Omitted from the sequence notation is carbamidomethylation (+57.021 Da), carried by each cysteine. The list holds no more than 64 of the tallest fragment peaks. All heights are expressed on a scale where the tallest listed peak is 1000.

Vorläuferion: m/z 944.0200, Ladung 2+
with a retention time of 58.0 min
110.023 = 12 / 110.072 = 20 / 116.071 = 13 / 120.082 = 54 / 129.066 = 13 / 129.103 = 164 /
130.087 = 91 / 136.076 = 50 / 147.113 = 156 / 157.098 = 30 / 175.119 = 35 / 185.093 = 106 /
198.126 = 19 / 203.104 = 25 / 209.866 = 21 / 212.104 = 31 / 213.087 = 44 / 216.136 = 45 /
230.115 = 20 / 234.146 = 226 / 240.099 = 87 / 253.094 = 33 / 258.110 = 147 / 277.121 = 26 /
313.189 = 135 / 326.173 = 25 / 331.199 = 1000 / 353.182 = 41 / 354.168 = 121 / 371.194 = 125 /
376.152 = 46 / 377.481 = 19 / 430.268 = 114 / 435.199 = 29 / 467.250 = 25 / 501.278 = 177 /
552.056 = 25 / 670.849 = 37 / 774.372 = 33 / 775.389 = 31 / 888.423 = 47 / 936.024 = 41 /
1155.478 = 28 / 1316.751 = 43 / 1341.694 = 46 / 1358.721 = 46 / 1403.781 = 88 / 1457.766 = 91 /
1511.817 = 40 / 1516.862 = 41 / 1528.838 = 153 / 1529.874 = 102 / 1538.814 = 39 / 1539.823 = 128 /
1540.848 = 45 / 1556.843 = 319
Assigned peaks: 120.082 -> imm(F), 129.066 -> internal AG, 129.103 -> y1-18, 130.087 -> y1-17, 147.113 -> y1, 157.098 -> internal PS-28, 185.093 -> internal PS, 216.136 -> y2-18, 230.115 -> a2, 234.146 -> y2, 240.099 -> b2-18, 258.110 -> b2, 277.121 -> internal FE, 313.189 -> y3-18, 331.199 -> y3, 353.182 -> b3-18, 354.168 -> b3-17, 371.194 -> b3, 430.268 -> y4, 467.250 -> b4-17, 670.849 -> b12-18^2+, 1316.751 -> y12, 1341.694 -> b12-17, 1358.721 -> b12, 1403.781 -> y13, 1457.766 -> b13, 1516.862 -> y14, 1538.814 -> b14-18, 1539.823 -> b14-17, 1556.843 -> b14
Top hit: QEILSNAGLRFEVVPSK
Certainty: 0.99
PTMs: none
Monoisotopic mass: 1886.0262 Da
Precursor mass error: -0.4 ppm
Bonds covered: 9 of 16
From protein: Probable bifunctional dTTP/UTP pyrophosphatase/methyltransferase protein (ASMTL, O95671)

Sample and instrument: The sample originates from Homo sapiens. The proteins underwent trypsin digestion. Fragmentation by HCD.